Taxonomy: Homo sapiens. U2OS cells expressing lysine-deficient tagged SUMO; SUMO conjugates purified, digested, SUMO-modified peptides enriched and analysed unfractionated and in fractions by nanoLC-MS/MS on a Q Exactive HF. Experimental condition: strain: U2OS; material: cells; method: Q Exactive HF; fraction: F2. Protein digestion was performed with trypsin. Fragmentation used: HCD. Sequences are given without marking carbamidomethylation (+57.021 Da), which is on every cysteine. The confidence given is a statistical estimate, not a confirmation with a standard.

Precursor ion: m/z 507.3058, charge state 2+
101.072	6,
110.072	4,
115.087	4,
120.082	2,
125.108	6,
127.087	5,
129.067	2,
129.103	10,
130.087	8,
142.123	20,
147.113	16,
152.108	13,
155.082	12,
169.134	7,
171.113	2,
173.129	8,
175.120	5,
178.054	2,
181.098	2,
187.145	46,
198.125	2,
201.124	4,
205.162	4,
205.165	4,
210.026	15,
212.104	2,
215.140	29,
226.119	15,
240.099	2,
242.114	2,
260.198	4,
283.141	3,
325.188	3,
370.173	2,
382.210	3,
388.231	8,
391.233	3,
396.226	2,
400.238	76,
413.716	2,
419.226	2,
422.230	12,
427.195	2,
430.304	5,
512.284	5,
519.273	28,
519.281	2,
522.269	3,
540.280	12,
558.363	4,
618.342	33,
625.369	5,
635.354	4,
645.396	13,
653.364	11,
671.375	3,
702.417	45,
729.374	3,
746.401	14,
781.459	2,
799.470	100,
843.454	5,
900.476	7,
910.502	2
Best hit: LTPGSQGLLK
Certainty: almost certain, 99%
Modifications: none | Mass error: +5.3 ppm | Intensity explained: 59% | Species: Homo sapiens | Order not shown by the fragments: L1-T2, G7-L8
Matched peaks:
147.113  y1
260.198  y2
430.304  y4
558.363  y5
645.396  y6
702.417  y7
799.470  y8
400.238  y8^2+
215.140  b2
129.103  y1-18
130.087  y1-17
781.459  y8-18
391.233  y8-18^2+
187.145  a2
127.087  int(PG-28)
155.082  int(PG)
171.113  int(GL)
242.114  int(PGS)
370.173  int(PGSQ)
427.195  int(PGSQG)
540.280  int(PGSQGL)
101.072  imm. Q